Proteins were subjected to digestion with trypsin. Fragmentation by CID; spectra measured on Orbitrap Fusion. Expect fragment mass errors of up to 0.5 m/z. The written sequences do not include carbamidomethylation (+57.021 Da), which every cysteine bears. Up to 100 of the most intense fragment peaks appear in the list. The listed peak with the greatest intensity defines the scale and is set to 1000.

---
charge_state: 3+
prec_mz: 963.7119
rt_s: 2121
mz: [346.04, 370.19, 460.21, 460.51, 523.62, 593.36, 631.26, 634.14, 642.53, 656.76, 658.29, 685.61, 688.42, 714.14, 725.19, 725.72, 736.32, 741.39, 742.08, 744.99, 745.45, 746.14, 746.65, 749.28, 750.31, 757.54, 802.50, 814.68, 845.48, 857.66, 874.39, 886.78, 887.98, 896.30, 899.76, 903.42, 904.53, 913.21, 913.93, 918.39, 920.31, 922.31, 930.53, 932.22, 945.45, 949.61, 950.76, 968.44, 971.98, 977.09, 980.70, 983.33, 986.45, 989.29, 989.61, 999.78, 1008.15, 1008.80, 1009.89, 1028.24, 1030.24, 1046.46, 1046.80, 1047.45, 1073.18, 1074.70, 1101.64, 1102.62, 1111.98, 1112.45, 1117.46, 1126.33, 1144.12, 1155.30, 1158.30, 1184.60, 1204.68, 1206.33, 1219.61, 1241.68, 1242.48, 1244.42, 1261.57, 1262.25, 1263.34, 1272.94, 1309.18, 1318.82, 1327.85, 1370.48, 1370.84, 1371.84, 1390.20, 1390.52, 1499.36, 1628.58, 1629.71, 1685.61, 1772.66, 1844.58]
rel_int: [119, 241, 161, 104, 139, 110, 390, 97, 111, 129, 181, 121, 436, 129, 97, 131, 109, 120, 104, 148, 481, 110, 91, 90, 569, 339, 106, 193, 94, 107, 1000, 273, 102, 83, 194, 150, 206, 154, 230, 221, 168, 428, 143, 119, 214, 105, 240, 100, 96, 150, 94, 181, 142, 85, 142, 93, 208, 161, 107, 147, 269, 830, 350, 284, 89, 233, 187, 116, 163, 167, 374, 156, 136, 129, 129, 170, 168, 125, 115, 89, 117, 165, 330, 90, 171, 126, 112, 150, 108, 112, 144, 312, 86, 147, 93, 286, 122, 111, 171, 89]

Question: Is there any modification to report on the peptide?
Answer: None.

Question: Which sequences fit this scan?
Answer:
* VHTEEEEEEEEEEGSAGDEGGGNGGGAAK (confidence 0.99)

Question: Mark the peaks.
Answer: 460.21 is y6 | 631.26 is y8 or y16²⁺ | 688.42 is y9 | 745.45 is y10 | 750.31 is b12²⁺ | 874.39 is y11 | 886.78 is b15²⁺ | 922.31 is b16²⁺ | 983.33 is b8 | 1046.46 is y13 | 1073.18 is b19²⁺ | 1101.64 is b20²⁺ | 1112.45 is b9 | 1117.46 is y14 | 1204.68 is y15 | 1261.57 is y16 | 1272.94 is b25²⁺ | 1370.48 is b11 | 1371.84 is b28²⁺ | 1390.52 is y17 | 1628.58 is b13 | 1629.71 is b13 M+1 | 1685.61 is b14 | 1772.66 is b15

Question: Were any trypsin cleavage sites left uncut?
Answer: The peptide contains none.